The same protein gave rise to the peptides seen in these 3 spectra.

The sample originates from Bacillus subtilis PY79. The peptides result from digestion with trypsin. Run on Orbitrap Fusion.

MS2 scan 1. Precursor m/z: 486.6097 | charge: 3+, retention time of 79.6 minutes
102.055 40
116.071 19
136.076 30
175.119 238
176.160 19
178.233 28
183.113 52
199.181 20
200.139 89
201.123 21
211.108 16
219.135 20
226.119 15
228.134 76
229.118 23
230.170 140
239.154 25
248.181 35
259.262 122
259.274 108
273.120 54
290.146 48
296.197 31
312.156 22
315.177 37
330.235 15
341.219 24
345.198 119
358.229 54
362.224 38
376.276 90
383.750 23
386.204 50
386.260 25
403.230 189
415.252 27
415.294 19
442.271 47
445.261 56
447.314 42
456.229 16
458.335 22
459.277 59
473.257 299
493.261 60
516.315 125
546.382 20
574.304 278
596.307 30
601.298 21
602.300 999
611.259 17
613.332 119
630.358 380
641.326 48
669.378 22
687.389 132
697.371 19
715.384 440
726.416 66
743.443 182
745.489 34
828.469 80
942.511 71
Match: [TMT6plex]-DQELLNILDR, probability 99%
Explained peaks:
ion	m/z
imm E	102.055
y(1)	175.119
int(LN-CO)	200.139
int(LD-CO)	201.123
int(LN)	228.134
int(LD)	229.118
intact tag	230.170
y(2)-NH3	273.120
y(2)	290.146
int(LLN)	341.219
b(1)	345.198
y(3)-NH3	386.204
y(3)	403.230
a(2)	445.261
b(2)-NH3	456.229
b(2)	473.257
y(4)	516.315
a(3)	574.304
b(3)	602.300
y(5)-NH3	613.332
y(5)	630.358
a(4)	687.389
b(4)-H2O	697.371
b(4)	715.384
y(6)-NH3	726.416
y(6)	743.443
b(5)	828.469
b(6)	942.511

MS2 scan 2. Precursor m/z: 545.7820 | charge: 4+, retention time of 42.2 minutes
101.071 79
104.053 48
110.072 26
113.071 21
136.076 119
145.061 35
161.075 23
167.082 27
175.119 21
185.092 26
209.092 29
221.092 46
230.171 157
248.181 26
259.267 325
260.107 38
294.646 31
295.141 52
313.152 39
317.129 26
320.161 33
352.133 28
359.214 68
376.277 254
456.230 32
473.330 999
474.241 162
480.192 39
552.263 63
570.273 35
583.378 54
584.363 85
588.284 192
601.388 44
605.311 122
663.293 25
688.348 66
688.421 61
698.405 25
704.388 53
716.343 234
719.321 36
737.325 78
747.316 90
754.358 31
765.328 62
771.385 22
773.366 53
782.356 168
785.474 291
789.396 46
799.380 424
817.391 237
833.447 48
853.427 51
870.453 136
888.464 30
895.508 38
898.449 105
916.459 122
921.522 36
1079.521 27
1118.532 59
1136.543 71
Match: [TMT6plex]-EDNQTVYGMQPSQPK[TMT6plex], probability 99%
Explained peaks:
ion	m/z
imm Q	101.071
imm M	104.053
imm Y	136.076
int(PS-H2O)	167.082
int(PS)	185.092
int(YG)	221.092
intact tag	230.171
int(MQ)	260.107
int(QPS-H2O)	295.141
int(QPS)	313.152
int(GMQ)	317.129
int(VYG)	320.161
int(YGM)	352.133
b(1)	359.214
y(1)	376.277
b(2)-H2O	456.230
y(2)	473.330
b(2)	474.241
int(YGMQ)	480.192
b(3)-H2O	570.273
y(3)-H2O	583.378
y(3)-NH3	584.363
b(3)	588.284
y(3)	601.388
a(4)	688.348
y(4)	688.421
b(4)	716.343
y(5)	785.474
a(5)	789.396
b(5)-H2O	799.380
b(5)	817.391
a(6)	888.464
b(6)-H2O	898.449
b(6)	916.459
b(7)	1079.521
b(8)-H2O	1118.532
b(8)	1136.543

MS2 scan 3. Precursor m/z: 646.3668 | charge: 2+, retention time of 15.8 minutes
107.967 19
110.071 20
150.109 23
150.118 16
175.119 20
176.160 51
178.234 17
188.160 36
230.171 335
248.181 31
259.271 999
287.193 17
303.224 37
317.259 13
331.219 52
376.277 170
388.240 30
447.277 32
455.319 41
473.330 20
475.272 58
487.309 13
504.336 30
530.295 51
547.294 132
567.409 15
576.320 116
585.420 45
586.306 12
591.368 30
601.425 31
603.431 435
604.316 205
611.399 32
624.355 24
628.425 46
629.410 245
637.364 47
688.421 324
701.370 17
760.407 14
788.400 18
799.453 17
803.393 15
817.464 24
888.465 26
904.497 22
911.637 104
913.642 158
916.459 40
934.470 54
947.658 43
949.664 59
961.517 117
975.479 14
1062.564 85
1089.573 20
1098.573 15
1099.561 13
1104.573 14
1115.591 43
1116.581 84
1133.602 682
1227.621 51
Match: [TMT6plex]-TGSEPSQK[TMT6plex], probability 99%
Explained peaks:
ion	m/z
intact tag	230.171
a(1)	303.224
b(1)	331.219
y(1)	376.277
b(2)	388.240
a(3)	447.277
b(3)	475.272
y(2)-NH3	487.309
y(2)	504.336
a(4)	576.320
b(4)-H2O	586.306
y(3)	591.368
b(4)	604.316
precursor-H2O(2+)	637.364
y(4)	688.421
b(5)	701.370
a(6)	760.407
b(6)	788.400
y(5)-H2O	799.453
y(5)	817.464
a(7)	888.465
y(6)	904.497
b(7)	916.459
y(7)	961.517

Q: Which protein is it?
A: Spore coat protein F-like protein YhcQ (yhcQ, P54601).

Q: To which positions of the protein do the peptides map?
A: DQELLNILDR (55-64), TGSEPSQK (82-89), EDNQTVYGMQPSQPK (97-111).

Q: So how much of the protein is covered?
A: Coverage by residue: 33 of 217 (15%).